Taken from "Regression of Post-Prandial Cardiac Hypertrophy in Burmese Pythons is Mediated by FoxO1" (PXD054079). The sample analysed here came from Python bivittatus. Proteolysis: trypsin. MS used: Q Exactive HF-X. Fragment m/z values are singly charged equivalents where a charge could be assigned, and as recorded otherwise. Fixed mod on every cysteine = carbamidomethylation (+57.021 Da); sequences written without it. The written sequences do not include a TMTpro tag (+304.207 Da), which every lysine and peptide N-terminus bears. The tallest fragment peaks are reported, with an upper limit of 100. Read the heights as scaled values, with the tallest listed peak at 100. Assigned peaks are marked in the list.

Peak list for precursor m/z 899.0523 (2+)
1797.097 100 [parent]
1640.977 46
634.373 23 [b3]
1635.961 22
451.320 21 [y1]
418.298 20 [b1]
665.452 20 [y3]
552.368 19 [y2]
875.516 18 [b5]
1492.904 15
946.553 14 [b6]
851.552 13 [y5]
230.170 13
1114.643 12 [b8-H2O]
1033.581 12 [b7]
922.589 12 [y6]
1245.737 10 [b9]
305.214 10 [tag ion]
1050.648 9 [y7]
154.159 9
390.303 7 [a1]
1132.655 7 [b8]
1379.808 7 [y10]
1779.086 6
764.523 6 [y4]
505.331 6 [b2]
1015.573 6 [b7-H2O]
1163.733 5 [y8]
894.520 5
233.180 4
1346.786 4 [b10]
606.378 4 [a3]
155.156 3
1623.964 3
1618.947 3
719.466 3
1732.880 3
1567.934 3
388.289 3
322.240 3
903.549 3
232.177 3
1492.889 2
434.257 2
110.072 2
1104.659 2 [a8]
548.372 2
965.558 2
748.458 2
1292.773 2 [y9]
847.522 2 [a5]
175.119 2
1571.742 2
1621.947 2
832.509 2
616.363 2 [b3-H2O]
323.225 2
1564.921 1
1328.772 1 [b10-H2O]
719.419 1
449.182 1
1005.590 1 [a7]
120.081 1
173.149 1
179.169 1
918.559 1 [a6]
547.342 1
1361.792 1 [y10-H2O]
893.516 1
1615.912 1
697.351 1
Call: LSEIQASVLTK
ID confidence: 99%
Elemental formula: C68[13C]14H143N15[15N]4O24
Calculated monoisotopic mass: 1796.0904 Da
Error: -0.2 ppm
Explained intensity: 67%
Bonds covered: 10 of 10
Source protein: Protein arginine methyltransferase NDUFAF7 (NDUFAF7, A0A9F2R5R7)
Location: 197-207
Observed mass: 1796.090 Da
Order not shown by the fragments: none